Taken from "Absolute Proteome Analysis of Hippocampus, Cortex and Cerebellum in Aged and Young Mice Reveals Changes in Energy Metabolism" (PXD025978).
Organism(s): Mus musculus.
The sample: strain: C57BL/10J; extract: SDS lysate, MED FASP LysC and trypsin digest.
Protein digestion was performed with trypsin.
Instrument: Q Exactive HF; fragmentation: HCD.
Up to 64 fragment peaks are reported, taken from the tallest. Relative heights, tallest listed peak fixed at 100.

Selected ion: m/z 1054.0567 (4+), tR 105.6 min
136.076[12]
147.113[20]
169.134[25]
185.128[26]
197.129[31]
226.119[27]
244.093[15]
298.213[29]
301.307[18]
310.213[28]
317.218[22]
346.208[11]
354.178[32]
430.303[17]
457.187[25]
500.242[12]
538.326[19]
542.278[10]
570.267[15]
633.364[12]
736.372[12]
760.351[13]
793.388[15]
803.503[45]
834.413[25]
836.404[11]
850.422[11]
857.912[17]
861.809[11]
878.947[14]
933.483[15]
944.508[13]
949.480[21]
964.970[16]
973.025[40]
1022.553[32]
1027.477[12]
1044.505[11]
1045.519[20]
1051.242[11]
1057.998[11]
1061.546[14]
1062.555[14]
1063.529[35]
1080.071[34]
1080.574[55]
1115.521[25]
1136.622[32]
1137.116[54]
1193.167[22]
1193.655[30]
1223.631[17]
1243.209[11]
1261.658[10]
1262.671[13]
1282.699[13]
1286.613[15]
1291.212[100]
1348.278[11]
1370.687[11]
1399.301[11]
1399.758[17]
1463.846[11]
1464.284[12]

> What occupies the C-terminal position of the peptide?
Lysine, K.

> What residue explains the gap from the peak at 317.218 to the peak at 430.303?
That is a gap of 113.085, so it matches leucine or isoleucine (L/I) (residue mass 113.084).

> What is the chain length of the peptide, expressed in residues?
Residues: 39.

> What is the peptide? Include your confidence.
LALYTACGGVNPQQCLPVLLDVGTNNEELLRDPLYIGLK, 0.99

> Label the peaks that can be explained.
y23^2+ at 1291.212 | y19^2+ iso1 at 1080.574 | y20^2+ iso1 at 1137.116 | y7 at 803.503 | y17^2+ at 973.025 | b11 at 1063.529 | y19^2+ at 1080.071 | internal PQQ at 354.178 | y20^2+ at 1136.622 | y18^2+ at 1022.553 | internal PV at 197.129 | b3 at 298.213 | internal LPV at 310.213 | internal PQ at 226.119 | b2 at 185.128 | internal PV-CO at 169.134 | internal PQQC at 457.187 | y3 at 317.218 | y21^2+ at 1193.167 | b10 at 949.480 | b11-H2O at 1045.519 | y1 at 147.113 | internal PVLLD at 538.326 | y4 at 430.303 | b8 at 793.388 | internal NE at 244.093 | internal PQQCL at 570.267 | y16^2+ at 944.508 | y23-NH3^2+ at 1282.699 | Imm-Y at 136.076 | b6 at 633.364 | b7 at 736.372 | b9 at 850.422

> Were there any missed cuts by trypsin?
Number missed: 1, directly after R31.

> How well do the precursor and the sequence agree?
Against the calculated m/z of 1054.0563, the error is +0.3 ppm.

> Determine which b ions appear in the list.
b2, b3, b6, b7, b8, b9, b10 and b11.

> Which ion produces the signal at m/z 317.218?
The ion observed at m/z 317.218 is y3. It represents the last 3 residues (GLK), charge 1+.